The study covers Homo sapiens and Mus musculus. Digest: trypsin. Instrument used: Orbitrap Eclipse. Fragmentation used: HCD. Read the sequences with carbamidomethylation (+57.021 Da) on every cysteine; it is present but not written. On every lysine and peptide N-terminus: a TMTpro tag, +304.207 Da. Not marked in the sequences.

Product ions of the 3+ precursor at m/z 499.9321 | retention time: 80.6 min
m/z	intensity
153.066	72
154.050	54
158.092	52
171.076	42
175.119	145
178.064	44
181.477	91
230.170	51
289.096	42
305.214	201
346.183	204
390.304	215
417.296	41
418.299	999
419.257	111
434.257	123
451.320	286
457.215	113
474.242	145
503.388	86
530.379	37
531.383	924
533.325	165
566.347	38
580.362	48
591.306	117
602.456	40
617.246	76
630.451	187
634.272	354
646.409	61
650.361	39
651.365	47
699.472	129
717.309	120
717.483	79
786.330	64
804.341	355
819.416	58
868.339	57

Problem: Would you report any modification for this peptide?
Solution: Yes. To report: oxidation on M5.

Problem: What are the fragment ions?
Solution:
175.119,y1
346.183,y3
474.242,y4
634.272,y5
868.339,y7
418.299,b1
531.383,b2
630.451,b3
717.483,b4
158.092,y1-NH3
457.215,y4-NH3
617.246,y5-NH3
717.309,y6-CH4SO
804.341,y7-CH4SO
699.472,b4-H2O
390.304,a1
503.388,a2
602.456,a3
289.096,internal CQ
305.214,tag ion

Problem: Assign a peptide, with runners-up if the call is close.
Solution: LLVSM(ox)CQGNR [0.99]

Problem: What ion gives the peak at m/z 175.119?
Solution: The ion y1 accounts for m/z 175.119: the last residue (R), charge 1+.